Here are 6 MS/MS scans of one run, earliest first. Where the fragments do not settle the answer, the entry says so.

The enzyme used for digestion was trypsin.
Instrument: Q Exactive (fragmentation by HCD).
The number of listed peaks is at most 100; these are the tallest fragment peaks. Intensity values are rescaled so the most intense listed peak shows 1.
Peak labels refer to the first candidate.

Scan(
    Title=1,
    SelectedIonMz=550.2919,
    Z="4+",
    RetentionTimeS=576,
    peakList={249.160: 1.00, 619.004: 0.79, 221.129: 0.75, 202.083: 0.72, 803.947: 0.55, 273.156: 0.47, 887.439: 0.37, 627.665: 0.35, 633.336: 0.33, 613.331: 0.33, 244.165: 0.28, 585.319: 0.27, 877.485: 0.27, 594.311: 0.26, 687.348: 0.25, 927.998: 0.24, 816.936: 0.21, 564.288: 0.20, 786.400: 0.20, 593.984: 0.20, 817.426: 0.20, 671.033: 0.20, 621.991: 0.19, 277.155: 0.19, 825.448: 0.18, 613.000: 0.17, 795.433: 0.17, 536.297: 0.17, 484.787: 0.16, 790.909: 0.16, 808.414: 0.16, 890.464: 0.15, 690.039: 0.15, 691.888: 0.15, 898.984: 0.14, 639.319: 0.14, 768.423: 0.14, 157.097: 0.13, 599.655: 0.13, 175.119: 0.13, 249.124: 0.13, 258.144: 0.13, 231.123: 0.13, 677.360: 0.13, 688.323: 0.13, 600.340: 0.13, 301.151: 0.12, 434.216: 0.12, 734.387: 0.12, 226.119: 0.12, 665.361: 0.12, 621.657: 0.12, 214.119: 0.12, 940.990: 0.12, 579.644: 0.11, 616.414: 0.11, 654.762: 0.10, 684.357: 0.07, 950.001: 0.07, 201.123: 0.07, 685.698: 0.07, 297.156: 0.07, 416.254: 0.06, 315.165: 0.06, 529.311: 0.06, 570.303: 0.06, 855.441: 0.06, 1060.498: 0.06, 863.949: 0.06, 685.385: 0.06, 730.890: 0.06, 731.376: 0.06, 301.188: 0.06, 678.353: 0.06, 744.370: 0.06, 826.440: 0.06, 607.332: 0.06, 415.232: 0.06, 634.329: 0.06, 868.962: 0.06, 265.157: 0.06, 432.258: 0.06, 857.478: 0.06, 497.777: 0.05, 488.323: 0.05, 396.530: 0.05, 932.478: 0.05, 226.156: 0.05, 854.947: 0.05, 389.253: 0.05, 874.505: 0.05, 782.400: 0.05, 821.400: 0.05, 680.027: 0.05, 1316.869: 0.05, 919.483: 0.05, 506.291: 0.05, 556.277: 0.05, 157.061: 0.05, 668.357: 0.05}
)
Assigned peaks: no assignments
Likeliest peptide: unassigned
Neutral mass: 2197.138 Da

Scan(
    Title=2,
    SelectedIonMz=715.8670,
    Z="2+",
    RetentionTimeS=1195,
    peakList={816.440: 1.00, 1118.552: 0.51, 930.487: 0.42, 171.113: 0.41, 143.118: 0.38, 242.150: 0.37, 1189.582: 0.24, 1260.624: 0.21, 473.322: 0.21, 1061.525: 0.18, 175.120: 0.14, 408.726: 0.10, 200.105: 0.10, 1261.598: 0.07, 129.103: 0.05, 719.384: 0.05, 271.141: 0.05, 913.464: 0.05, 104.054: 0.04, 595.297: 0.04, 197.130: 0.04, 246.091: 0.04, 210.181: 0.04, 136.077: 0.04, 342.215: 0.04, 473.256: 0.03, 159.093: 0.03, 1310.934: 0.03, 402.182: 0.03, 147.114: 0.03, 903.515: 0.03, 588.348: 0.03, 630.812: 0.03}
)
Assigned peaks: 175.120: y1, 473.322: y3, 588.348: y4, 719.384: y5, 816.440: y6, 408.726: y6++, 930.487: y7, 1061.525: y8, 1118.552: y9, 1189.582: y10, 595.297: y10++, 1260.624: y11, 630.812: y11++, 171.113: b2, 242.150: b3, 913.464: y7-NH3, 143.118: a2, 200.105: AAG internal, 246.091: MN internal, 104.054: immonium M
Likeliest peptide: AVAAGMNPMDLK[Carbamidomethyl]R (moderate, 75%)
Neutral mass: 1429.719 Da

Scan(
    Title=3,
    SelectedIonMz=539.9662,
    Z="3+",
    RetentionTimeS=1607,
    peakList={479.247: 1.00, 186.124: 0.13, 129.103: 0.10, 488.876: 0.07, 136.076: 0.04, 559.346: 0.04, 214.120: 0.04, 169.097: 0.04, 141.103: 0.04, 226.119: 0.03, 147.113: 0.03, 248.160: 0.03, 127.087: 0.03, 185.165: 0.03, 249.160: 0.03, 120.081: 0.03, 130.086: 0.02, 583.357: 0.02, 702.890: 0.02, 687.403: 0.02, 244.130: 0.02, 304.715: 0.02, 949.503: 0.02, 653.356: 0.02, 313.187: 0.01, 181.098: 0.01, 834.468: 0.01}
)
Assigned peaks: 147.113: y1, 248.160: y2, 559.346: y5, 687.403: y7, 834.468: y8, 949.503: y9, 653.356: y12++, 702.890: y13++, 214.120: b2, 313.187: b3, 129.103: y1-H2O, 130.086: y1-NH3, 186.124: a2, 226.119: GAP internal, 120.081: immonium F
Likeliest peptide: NVVLDKS[Formyl]FGAPTITK (high, 90%)
Explained intensity: 29% | Neutral mass: 1616.877 Da | Order not shown by the fragments: N1-V2, L4-K6, G9-A10, P11-I13

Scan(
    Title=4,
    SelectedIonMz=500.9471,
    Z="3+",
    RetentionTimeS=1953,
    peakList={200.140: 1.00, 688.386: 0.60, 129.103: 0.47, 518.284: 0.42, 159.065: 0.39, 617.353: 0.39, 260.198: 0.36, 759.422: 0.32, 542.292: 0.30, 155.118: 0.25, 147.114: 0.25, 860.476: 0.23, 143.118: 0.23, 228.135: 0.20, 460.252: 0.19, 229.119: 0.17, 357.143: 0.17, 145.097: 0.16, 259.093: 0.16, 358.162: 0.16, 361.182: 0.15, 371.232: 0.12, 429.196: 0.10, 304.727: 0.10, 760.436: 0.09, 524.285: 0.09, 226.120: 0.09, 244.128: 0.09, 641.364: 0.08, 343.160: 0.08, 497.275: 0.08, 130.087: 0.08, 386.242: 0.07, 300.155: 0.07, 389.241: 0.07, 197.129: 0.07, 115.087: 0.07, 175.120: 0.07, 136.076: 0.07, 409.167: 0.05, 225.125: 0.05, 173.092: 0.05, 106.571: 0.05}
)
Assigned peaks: 147.114: y1, 260.198: y2, 389.241: y3, 518.284: y4, 617.353: y5, 688.386: y6, 759.422: y7, 860.476: y8, 228.135: b2, 343.160: b3, 542.292: b5, 641.364: b6, 129.103: y1-H2O, 130.087: y1-NH3, 371.232: y3-H2O, 524.285: b5-H2O, 200.140: a2, 145.097: TA-CO internal, 173.092: TA internal, 229.119: ID internal, 244.128: DK internal, 259.093: EE internal, 300.155: AVE internal, 358.162: VEE internal, 429.196: AVEE internal
Likeliest peptide: [Carbamidomethyl]-GIDKAVTAAVEELK (moderate, 70%)
Neutral mass: 1499.819 Da

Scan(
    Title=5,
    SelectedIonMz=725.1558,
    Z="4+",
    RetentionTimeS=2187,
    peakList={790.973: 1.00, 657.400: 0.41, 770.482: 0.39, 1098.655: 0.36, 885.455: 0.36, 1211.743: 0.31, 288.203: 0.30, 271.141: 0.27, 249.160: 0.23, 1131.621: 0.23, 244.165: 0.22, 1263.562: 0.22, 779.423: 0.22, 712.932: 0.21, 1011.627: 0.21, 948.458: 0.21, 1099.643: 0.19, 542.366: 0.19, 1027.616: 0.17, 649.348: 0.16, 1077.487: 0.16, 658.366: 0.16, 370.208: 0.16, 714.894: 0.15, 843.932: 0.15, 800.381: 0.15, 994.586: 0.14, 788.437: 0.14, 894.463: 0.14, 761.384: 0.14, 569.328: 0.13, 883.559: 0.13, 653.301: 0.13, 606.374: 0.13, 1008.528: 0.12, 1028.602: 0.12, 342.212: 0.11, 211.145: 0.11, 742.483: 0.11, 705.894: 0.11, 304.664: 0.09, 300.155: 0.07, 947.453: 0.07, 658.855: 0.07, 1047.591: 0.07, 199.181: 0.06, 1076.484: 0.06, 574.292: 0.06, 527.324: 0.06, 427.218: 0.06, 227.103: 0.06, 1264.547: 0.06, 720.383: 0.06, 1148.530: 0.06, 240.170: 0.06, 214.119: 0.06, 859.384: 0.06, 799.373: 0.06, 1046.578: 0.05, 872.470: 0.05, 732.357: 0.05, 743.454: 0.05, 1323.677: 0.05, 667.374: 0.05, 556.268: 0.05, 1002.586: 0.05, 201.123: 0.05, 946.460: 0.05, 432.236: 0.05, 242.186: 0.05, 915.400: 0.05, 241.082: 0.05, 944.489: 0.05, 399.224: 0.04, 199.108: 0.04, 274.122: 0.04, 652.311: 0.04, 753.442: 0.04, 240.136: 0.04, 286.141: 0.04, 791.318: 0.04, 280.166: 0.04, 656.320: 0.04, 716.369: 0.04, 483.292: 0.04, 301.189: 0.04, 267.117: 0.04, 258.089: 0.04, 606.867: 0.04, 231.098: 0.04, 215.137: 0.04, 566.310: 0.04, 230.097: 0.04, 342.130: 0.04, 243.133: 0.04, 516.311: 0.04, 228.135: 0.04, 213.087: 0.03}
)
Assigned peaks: 244.165: y2, 542.366: y5, 657.400: y6, 770.482: y7, 883.559: y8, 1011.627: y9, 1211.743: y11, 606.374: y11++, 432.236: b3, 788.437: b6, 1002.586: b8, 1131.621: b9, 566.310: b9++, 658.366: b11++, 714.894: b12++, 779.423: b13++, 843.932: b14++, 894.463: b15++, 753.442: y7-NH3, 994.586: y9-NH3, 1046.578: y19-H2O++, 649.348: b11-H2O++, 705.894: b12-H2O++, 885.455: b15-H2O++, 286.141: IN[Deamidated]G internal, 399.224: IIN[Deamidated]G internal, 427.218: EPSI internal
Likeliest peptide: RFQKIDITEPSIEETVQIIN[Deamidated]GLKPK (very high, 98%)
Explained intensity: 38% | Neutral mass: 2896.594 Da | Order not shown by the fragments: R1-Q3, K4-D6, I7-T8, P10-S11, G21-K23, P24-K25

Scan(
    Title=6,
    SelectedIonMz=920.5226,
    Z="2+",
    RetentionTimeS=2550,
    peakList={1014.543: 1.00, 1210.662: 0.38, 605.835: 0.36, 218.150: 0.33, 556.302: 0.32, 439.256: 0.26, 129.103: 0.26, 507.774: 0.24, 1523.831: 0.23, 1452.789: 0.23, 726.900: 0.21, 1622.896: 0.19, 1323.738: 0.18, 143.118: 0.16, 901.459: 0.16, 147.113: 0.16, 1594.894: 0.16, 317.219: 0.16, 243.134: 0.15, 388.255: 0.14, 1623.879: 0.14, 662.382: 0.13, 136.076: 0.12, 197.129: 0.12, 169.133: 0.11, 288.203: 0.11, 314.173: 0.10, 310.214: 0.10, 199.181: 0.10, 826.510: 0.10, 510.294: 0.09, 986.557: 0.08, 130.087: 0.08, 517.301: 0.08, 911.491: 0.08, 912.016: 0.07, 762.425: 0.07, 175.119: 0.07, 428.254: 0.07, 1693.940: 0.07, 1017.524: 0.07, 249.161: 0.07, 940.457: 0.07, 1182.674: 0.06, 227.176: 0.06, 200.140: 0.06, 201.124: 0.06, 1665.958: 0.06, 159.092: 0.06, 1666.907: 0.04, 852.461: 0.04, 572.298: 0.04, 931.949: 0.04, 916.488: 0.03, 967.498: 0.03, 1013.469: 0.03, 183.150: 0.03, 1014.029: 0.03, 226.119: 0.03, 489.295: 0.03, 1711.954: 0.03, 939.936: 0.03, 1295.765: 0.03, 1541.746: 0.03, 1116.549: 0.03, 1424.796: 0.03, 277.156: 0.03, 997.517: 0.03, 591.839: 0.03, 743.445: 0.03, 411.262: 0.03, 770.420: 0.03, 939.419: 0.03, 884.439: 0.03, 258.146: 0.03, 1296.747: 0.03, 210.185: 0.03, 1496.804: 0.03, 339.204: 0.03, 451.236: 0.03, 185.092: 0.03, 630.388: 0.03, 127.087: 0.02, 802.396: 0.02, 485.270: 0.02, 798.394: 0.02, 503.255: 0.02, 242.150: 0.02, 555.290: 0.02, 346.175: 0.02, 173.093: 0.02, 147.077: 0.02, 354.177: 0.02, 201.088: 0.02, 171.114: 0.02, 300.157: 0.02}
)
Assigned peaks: 147.113: y1, 218.150: y2, 317.219: y3, 388.255: y4, 517.301: y5, 630.388: y6, 826.510: y8, 171.114: b1, 258.146: b2, 485.270: b4, 770.420: b6, 901.459: b7, 1014.543: b8, 507.774: b8++, 556.302: b9++, 1210.662: b10, 605.835: b10++, 1323.738: b11, 662.382: b11++, 1452.789: b12, 726.900: b12++, 1523.831: b13, 762.425: b13++, 1622.896: b14, 1693.940: b15, 129.103: y1-H2O, 130.087: y1-NH3, 200.140: y2-H2O, 201.124: y2-NH3, 354.177: b3-H2O, 884.439: b7-NH3, 997.517: b8-NH3, 143.118: a1, 1182.674: a10, 1424.796: a12, 1594.894: a14, 912.016: precursor-NH3++, 169.133: PV-CO internal, 173.093: EA-CO internal, 197.129: PV internal, 201.088: EA internal, 242.150: AVA internal, 243.134: LE internal, 300.157: EAV internal, 310.214: LPV internal, 314.173: LEA internal, 439.256: PVLE internal, 510.294: PVLEA internal
Likeliest peptide: [Carbamidomethyl]-ISNIREMLPVLEAVAK (low, 60%) or ISNIRE[Carbamidomethyl]MLPVLEAVAK (very low, 5%)
Same sequence; the site is what is uncertain.
Neutral mass: 1839.031 Da